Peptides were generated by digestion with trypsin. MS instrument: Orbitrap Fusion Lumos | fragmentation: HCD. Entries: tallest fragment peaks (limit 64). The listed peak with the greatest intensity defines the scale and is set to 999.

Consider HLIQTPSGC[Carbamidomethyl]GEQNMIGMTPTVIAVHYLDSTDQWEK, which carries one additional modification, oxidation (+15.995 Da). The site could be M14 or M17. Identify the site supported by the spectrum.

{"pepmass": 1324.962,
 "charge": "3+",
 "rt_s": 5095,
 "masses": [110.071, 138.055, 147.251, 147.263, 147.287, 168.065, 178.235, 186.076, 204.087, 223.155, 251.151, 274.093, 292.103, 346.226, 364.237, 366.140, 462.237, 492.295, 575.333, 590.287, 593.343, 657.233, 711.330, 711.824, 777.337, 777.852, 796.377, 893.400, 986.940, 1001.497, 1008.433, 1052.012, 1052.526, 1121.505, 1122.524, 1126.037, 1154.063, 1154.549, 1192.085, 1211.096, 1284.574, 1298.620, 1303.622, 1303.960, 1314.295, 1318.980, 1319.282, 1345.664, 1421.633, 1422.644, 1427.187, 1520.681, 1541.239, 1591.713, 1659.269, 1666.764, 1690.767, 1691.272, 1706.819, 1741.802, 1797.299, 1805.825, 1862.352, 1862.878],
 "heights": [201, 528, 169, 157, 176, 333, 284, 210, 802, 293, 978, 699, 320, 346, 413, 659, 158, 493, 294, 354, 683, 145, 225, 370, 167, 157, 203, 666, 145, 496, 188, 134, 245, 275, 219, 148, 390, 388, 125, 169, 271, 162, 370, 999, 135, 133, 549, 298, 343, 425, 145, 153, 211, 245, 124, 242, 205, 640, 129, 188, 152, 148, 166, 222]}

The ions b14^2+ at 777.337, y20^2+ at 1154.063 and b15 at 1666.764 fit M17 and not M14. M17 bears the modification, and the peptide is HLIQTPSGC[Carbamidomethyl]GEQNMIGM[Oxidation]TPTVIAVHYLDSTDQWEK.

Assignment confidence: strong
Fragment ions:
* 462.237 = y3
* 590.287 = y4
* 893.400 = y7
* 1008.433 = y8
* 1121.505 = y9
* 1284.574 = y10
* 1421.633 = y11
* 711.330 = y11^2+
* 1520.681 = y12
* 1591.713 = y13
* 796.377 = y13^2+
* 1001.497 = y17^2+
* 1052.012 = y18^2+
* 1154.063 = y20^2+
* 1690.767 = y30^2+
* 251.151 = b2
* 364.237 = b3
* 492.295 = b4
* 593.343 = b5
* 1422.644 = b13
* 711.824 = b13^2+
* 777.337 = b14^2+
* 1666.764 = b15
* 346.226 = b3-18
* 575.333 = b5-18
* 1126.037 = b21-18^2+
* 223.155 = a2
* 1303.622 = prec-64^3+
* 1319.282 = prec-17^3+
* 110.071 = immonium H
* 1303.960 = prec-64^3+ isotope
* 1691.272 = y30^2+ isotope